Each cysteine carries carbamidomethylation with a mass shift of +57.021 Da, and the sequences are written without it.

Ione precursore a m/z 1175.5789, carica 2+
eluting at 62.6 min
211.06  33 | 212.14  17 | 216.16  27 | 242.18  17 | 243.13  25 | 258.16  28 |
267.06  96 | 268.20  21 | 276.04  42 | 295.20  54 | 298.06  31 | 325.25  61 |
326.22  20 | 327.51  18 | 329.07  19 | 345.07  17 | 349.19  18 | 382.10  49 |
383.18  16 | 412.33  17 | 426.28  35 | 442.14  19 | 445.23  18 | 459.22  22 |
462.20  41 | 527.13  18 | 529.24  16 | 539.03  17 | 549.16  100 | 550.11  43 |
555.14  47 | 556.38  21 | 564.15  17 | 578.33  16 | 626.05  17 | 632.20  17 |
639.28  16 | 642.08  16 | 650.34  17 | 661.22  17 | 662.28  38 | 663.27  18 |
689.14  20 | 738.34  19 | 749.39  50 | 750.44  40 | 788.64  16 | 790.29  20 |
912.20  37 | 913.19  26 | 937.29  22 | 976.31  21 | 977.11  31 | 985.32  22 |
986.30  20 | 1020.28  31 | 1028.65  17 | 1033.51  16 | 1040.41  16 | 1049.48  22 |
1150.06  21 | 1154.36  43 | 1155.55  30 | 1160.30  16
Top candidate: FFSPINTEIFNQYSISWEK (near certain, 99%)
Modified residues: none | Elemental formula: C112H156N24O32 | Calculated mass: 2349.1317 Da | Precursor error: +4.9 ppm | Intensity explained: 48% | Cleavages seen: 11 of 18 | Species: Bacillus subtilis | Neutral mass: 2349.143 Da
Peak labels:
276.04  y2
462.20  y3
549.16  y4
662.28  y5
749.39  y6
912.20  y7
1040.41  y8
1154.36  y9
1028.65  y17 2+
295.20  b2
382.10  b3
1049.48  b9
258.16  y2-H2O
445.23  y3-NH3
689.14  b6-NH3
790.29  b7-NH3
267.06  a2
564.15  a5
383.18  b3 13C
550.11  y4 13C
663.27  y5 13C
913.19  y7 13C
1155.55  y9 13C

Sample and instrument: Species of origin: Bacillus subtilis subsp. subtilis NCIB 3610 = ATCC 6051 = DSM 10. Peptides were generated by digestion with trypsin. The technique used to fragment the peptides was HCD. Fragment masses are of low resolution, good to about 0.5 m/z.